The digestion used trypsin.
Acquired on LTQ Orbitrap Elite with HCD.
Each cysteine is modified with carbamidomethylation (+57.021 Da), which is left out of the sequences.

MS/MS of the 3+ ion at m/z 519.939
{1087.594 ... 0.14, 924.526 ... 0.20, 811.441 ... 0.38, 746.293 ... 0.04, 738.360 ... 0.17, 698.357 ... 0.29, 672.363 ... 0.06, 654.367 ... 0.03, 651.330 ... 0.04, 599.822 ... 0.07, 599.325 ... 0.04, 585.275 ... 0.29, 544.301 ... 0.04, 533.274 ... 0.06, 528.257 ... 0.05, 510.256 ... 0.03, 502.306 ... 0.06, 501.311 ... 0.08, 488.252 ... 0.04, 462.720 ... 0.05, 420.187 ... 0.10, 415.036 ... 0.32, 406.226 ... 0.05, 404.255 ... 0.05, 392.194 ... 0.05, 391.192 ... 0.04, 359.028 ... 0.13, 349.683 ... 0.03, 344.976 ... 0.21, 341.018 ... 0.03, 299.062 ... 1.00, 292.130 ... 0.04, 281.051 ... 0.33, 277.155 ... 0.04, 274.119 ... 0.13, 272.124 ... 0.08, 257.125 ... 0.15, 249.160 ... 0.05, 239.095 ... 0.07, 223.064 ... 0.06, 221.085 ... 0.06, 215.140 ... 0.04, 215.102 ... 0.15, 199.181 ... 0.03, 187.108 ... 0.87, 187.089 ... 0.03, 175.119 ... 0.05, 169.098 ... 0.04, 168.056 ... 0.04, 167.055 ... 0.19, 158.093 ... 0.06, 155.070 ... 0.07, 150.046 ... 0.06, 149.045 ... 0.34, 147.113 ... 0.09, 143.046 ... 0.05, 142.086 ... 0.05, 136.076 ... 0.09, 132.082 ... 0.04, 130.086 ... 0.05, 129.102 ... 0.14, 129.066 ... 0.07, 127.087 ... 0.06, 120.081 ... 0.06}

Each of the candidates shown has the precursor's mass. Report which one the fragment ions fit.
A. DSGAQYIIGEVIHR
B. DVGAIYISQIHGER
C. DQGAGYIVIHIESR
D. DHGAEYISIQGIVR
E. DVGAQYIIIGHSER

Candidate E. Matching the b and y ions to the spectrum gives 1 for A, 5 for B, 2 for C, 1 for D and 14 for E.

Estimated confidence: 0.99
Annotated peaks:
136.076,imm Y
158.093,y1-17
175.119,y1
187.108,a2
215.102,b2
257.125,int(GAQ)
272.124,b3
349.683,y6^2+
391.192,y3
406.226,y7^2+
420.187,int(GAQY)
528.257,y4
544.301,y9^2+
585.275,y5
599.325,y10-18^2+
599.822,y10-17^2+
672.363,y12^2+
698.357,y6
811.441,y7
924.526,y8
1087.594,y9